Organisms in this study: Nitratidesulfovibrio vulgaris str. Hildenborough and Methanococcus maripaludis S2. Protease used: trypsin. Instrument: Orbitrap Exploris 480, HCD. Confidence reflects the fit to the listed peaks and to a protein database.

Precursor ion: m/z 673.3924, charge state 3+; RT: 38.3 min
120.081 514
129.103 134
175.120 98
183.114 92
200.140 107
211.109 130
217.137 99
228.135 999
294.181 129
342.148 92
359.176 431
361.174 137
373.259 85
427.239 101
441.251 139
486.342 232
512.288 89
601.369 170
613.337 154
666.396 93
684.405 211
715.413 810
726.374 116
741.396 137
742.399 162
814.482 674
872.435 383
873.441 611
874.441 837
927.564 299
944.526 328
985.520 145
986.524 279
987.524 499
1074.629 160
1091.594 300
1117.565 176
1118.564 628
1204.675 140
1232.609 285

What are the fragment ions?
y1+ +R (175.120) | y3+ +VV (373.259) | y4+ +L (486.342) | y5+ +D (601.369) | y6+ +N (715.413) | y7+ +V (814.482) | y8+ +L (927.564) | y9+ +F (1074.629) | b7+ (684.405) | b9+ +PY (944.526) | b10+ +F (1091.594) | b11+ +L (1204.675) | b7-H2O+ (666.396) | imm. F (120.081)

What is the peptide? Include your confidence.
KLGVQGTPYFLVNDLVVR
Estimated confidence: very high
Further peaks fit a co-eluting peptide: INMIMQTAFFK [z=2] - b2+ (228.135) | y2+ (294.181) | b3+ (359.176) | y3+ (441.251) | y4+ (512.288) | y5+ (613.337) | y6+ (741.396) | y7+ (872.435) | y8+ (985.520)